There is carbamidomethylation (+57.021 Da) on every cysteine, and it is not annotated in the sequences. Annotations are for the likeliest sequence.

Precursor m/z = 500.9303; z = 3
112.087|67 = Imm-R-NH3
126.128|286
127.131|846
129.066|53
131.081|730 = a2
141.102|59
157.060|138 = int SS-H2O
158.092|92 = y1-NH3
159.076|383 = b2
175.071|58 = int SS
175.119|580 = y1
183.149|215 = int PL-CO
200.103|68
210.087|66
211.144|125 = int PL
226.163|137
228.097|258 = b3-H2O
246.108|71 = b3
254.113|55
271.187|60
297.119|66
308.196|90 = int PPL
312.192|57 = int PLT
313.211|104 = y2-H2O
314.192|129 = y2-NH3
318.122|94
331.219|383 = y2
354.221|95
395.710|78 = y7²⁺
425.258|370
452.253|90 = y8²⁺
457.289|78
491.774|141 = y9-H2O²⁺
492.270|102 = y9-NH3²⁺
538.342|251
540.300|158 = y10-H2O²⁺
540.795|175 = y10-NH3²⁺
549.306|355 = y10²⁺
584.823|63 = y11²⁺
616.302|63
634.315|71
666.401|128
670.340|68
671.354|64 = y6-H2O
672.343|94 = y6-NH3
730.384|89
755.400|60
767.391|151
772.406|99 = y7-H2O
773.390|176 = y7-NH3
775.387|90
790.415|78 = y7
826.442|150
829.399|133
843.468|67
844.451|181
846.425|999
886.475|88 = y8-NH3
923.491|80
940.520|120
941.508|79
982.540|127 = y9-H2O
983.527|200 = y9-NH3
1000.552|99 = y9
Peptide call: SASSAPPLTTAADRR, very strong, 99%
Modifications: none | Molecular formula: C61H105N21O23 | Precursor mass error: -0.1 ppm | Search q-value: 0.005 | Source protein: SRPBCC domain-containing protein (KCV87_25035, A0AA45L3E4)

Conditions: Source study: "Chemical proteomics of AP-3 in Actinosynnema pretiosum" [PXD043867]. The analysed material came from Actinosynnema pretiosum. Protein cleavage by trypsin. Setup: Orbitrap Fusion Lumos, HCD.